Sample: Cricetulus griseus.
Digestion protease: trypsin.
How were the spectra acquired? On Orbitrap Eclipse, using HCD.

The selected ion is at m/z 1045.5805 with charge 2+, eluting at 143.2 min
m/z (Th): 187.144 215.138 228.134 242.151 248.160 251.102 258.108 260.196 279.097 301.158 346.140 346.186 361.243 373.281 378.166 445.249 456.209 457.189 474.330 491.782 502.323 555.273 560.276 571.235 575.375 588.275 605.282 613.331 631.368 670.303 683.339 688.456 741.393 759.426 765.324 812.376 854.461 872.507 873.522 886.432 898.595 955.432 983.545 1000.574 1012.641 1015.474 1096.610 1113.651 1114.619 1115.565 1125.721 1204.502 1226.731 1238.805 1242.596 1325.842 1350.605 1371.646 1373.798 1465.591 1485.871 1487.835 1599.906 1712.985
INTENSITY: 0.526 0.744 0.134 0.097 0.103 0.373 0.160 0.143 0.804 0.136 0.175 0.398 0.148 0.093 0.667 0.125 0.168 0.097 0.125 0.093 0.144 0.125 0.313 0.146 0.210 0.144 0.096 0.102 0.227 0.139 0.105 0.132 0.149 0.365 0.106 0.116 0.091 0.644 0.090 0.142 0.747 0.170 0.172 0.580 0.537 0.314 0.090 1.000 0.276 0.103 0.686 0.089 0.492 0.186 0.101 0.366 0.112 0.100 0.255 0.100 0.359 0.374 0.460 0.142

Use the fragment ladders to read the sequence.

Since the precursor at m/z 1045.5805 has charge 2+, its neutral mass is 2089.146 Da.

Here is the y series, read from the C-terminus and starting from water plus a proton (19.018):
y2 248.160: +229.142 = a gap, perhaps K + T
y3 361.243: +113.083 = L/I
y4 474.330: +113.087 = L/I
y5 575.375: +101.045 = T
y6 688.456: +113.081 = L/I
y8 898.595: +210.139 = a gap, perhaps L/I + P
y9 1012.641: +114.046 = N
y10 1125.721: +113.080 = L/I
y11 1238.805: +113.084 = L/I
y12 1325.842: +87.037 = S
y13 1485.871: +160.029 = C(+57.02)
y14 1599.906: +114.035 = N
y15 1712.985: +113.079 = L/I
Interval from the last y ion to the full peptide (MH+): 377.17 = residues left unassigned

The b series goes from the N-terminus, and its starting value is a proton (1.007):
b2 279.097: +278.090 = a gap, perhaps D + Y, or F + M, or M + M(+15.99)
b3 378.166: +99.069 = V
b5 605.282: +227.116 = a gap, perhaps L/I + N, or Q + V
b6 765.324: +160.042 = C(+57.02)

Putting the steps together: <gap 278.090>VLNC[Carbamidomethyl]SLLN<gap 210.139>LTLL<gap 229.142>. This is not a full sequence. Read L as L or I.

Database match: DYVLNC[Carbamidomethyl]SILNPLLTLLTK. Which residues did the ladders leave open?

The gap of 278.090 is DY, calculated 278.090.
The gap of 210.139 is PL, calculated 210.137.
The gap of 229.142 is TK, calculated 229.143.
Whole peptide: calculated 2089.149 Da, measured 2089.146.

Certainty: almost certain
Identified fragments: 248.160 -> y2+; 361.243 -> y3+; 474.330 -> y4+; 575.375 -> y5+; 688.456 -> y6+; 898.595 -> y8+; 1012.641 -> y9+; 1125.721 -> y10+; 1238.805 -> y11+; 1325.842 -> y12+; 1485.871 -> y13+; 1599.906 -> y14+; 1712.985 -> y15+; 279.097 -> b2+; 378.166 -> b3+; 605.282 -> b5+; 765.324 -> b6+; 588.275 -> b5-NH3+; 251.102 -> a2+